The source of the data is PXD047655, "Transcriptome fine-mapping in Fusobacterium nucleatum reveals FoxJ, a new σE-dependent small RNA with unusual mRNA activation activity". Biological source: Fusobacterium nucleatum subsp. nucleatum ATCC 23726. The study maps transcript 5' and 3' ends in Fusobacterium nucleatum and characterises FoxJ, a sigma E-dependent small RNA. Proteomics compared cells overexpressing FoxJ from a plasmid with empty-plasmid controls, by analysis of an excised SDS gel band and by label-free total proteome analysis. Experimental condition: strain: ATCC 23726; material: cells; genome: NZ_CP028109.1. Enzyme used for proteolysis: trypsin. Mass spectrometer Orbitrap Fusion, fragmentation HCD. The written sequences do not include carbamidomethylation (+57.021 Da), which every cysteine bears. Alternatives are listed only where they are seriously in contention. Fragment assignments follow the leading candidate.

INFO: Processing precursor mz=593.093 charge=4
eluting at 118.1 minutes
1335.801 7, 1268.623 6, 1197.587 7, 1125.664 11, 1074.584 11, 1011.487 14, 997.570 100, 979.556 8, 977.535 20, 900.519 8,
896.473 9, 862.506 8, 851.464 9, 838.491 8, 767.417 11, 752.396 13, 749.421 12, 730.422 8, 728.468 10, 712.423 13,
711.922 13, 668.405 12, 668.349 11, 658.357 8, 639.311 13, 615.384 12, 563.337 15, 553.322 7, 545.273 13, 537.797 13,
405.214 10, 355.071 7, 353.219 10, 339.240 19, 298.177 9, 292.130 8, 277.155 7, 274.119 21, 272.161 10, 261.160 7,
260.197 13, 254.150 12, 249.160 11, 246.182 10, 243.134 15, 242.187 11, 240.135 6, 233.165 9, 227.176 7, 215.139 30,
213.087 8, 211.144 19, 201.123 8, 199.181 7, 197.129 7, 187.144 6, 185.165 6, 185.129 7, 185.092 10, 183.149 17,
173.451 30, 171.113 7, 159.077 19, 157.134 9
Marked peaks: 159.077 -> b2, 246.182 -> y2, 254.150 -> b3-H2O, 272.161 -> b3, 274.119 -> internal GSF-H2O, 292.130 -> internal GSF, 298.177 -> internal LSP, 339.240 -> internal PLK, 405.214 -> internal IGSF, 545.273 -> b6-H2O, 563.337 -> y11^2, 615.384 -> y6, 658.357 -> b7-H2O, 668.405 -> y13^2, 711.922 -> y14^2, 712.423 -> y14^2 isotope, 728.468 -> y7, 838.491 -> y17-H2O^2, 900.519 -> y9, 979.556 -> y10-H2O, 997.570 -> y10, 1125.664 -> y11, 1335.801 -> y13
Call: SAIGSFLGTLSPLKPGDLGAQIVK 0.90
Mods: none
Formula: C108H181N27O32
Calculated monoisotopic mass: 2368.3366 Da
Residues the ladder does not order: S1-A2, G4-L10, P12-L13, G16-D17, G19-I22, V23-K24